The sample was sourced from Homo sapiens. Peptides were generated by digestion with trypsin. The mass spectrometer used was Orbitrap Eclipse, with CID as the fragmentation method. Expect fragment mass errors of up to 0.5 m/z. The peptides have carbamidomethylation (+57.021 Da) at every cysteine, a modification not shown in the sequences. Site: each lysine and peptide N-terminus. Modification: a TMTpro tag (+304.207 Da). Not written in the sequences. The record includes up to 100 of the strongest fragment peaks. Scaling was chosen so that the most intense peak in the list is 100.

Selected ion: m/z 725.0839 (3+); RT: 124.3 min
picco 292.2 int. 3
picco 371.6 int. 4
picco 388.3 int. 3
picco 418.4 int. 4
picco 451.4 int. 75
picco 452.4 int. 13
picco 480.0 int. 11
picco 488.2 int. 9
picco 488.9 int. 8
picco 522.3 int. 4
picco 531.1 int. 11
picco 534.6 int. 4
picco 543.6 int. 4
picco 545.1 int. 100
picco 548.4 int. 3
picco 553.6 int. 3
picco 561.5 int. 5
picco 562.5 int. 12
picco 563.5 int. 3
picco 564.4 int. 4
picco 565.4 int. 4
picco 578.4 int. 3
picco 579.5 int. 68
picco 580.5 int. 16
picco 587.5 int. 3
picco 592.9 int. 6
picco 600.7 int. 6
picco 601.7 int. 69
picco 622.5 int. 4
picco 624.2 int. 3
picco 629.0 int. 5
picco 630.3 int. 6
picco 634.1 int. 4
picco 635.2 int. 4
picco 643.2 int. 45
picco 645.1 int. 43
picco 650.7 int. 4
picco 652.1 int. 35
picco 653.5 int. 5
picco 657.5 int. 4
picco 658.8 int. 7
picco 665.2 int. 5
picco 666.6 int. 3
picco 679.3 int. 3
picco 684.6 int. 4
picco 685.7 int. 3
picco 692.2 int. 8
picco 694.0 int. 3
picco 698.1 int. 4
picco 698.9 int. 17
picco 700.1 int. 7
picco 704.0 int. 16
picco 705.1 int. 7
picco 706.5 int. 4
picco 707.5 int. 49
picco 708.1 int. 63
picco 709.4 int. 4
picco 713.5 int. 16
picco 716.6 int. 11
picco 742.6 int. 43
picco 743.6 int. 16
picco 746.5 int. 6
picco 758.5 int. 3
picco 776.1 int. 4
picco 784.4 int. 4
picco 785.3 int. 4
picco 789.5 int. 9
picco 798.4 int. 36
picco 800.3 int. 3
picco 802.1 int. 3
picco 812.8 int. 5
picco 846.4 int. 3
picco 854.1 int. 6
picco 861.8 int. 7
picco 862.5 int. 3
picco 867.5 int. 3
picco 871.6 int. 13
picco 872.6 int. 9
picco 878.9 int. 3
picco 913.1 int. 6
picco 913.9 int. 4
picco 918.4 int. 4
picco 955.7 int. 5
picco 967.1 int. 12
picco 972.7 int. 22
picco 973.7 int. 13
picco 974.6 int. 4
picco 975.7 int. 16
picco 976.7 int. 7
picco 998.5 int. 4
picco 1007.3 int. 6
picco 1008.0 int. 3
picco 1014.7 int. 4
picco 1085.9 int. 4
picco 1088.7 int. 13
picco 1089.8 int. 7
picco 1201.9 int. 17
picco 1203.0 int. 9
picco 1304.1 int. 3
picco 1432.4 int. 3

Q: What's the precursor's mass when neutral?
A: The expression (m/z − 1.00728) × 3 evaluates to 2172.230 Da.

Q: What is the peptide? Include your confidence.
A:
- IINTDNLLTEYQK [99%]

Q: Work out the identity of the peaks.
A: 418.4 (b1+); 451.4 (y1+); 452.4 (y1+ isotope); 488.2 (b6++); 543.6 (y6++); 545.1 (b7++); 561.5 (y2-H2O+); 562.5 (y2-NH3+); 563.5 (y2-NH3+ isotope); 579.5 (y2+); 580.5 (y2+ isotope); 601.7 (b8++); 643.2 (b9-H2O++); 652.1 (b9++); 707.5 (b10-H2O++); 716.6 (b10++); 742.6 (y3+); 743.6 (y3+ isotope); 746.5 (b4+); 798.4 (b11++); 871.6 (y4+); 872.6 (y4+ isotope); 972.7 (y5+); 973.7 (y5+ isotope); 975.7 (b6+); 976.7 (b6+ isotope); 1088.7 (b7+); 1089.8 (b7+ isotope); 1201.9 (b8+); 1203.0 (b8+ isotope)

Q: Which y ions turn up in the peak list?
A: y1, y2, y3, y4, y5 and y6.

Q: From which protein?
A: Little elongation complex subunit 1 (ICE1, Q9Y2F5), residues 44 to 56.

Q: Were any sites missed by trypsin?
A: Zero.

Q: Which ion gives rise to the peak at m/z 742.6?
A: For m/z 742.6, the assignment is y3+: the last 3 residues (YQK), charge 1+.